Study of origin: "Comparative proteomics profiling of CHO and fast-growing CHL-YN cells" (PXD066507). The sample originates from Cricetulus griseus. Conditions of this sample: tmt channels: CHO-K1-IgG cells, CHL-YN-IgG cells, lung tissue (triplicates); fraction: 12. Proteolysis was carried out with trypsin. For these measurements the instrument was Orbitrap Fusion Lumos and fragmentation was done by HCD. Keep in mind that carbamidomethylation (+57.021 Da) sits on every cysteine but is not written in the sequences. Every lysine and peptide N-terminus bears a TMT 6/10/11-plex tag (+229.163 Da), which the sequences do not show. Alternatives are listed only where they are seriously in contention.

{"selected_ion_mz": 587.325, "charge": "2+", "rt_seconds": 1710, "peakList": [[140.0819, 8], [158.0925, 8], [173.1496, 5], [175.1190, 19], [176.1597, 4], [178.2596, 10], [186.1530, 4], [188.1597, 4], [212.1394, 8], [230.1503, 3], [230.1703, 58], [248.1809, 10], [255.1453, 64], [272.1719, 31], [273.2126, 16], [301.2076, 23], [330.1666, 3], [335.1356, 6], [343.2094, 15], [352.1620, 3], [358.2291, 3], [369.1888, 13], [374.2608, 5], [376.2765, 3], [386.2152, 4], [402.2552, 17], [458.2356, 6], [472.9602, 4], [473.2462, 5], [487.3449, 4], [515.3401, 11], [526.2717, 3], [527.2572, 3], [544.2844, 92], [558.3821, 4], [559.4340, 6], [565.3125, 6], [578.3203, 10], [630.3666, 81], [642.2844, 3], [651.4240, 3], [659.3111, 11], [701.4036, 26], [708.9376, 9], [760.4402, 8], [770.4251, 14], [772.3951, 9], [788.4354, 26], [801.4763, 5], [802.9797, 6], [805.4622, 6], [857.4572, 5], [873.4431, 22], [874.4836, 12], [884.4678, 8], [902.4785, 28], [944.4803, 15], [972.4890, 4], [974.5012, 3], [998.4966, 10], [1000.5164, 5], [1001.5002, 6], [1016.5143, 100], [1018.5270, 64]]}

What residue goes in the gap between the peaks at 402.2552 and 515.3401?
Spacing 113.0849 -> leucine or isoleucine (L/I), residue mass 113.0841.

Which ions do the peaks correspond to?
y1 +R at 175.1190; y2 +P at 272.1719; y3 +N at 386.2152; y4 +S at 473.2462; y5 +A at 544.2844; y6 +D at 659.3111; y7 +L at 772.3951; y8 +T at 873.4431; b1 +A at 301.2076; b2 +T at 402.2552; b3 +L at 515.3401; b4 +D at 630.3666; b5 +A at 701.4036; b6 +S at 788.4354; b7 +N at 902.4785; y1-NH3 at 158.0925; y2-NH3 at 255.1453; y3-NH3 at 369.1888; y5-H2O at 526.2717; y5-NH3 at 527.2572; y6-NH3 at 642.2844; b6-H2O at 770.4251; b7-H2O at 884.4678; a1 at 273.2126; a2 at 374.2608; a3 at 487.3449; a6 at 760.4402; a7 at 874.4836; precursor-H2O²⁺ at 578.3203; internal TLD at 330.1666; whole tag at 230.1703

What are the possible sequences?
1) ATLDASNPR - 0.99

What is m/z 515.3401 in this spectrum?
The signal at m/z 515.3401 is annotated b3: the first 3 residues (ATL), charge 1+.

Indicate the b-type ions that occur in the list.
b1, b2, b3, b4, b5, b6 and b7.

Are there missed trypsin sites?
None present.

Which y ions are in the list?
y1, y2, y3, y4, y5, y6, y7 and y8.